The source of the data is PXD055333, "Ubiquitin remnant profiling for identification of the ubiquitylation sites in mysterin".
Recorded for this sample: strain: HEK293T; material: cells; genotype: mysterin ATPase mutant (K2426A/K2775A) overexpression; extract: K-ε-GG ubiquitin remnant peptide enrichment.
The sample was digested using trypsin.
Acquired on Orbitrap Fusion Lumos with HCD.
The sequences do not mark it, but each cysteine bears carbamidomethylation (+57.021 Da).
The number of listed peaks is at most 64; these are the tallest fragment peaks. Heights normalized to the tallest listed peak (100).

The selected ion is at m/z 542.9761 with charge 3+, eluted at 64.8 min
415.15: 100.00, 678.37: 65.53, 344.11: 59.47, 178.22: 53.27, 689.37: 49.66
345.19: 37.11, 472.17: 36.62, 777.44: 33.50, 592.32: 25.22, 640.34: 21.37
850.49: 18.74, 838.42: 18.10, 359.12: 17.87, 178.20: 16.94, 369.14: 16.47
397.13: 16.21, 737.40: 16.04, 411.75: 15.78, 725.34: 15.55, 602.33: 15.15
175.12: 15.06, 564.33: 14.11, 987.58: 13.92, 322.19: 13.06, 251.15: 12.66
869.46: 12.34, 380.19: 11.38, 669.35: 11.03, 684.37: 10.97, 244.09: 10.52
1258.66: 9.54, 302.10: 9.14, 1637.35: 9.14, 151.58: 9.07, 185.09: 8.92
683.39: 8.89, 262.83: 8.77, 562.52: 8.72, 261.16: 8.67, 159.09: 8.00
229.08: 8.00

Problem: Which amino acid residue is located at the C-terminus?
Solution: R, arginine.

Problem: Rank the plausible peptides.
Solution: FLLHEPIVNK[+114.0429]FR
Posterior probability: 99%

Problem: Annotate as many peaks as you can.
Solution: 175.12 (y1), 261.16 (b2), 322.19 (y2), 380.19 (int LHE), 564.33 (y3), 640.34 (b5), 678.37 (y4), 737.40 (b6), 777.44 (y5), 850.49 (b7), 987.58 (y7)

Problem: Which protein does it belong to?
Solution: Pescadillo homolog (PES1, O00541), residues 72 to 83.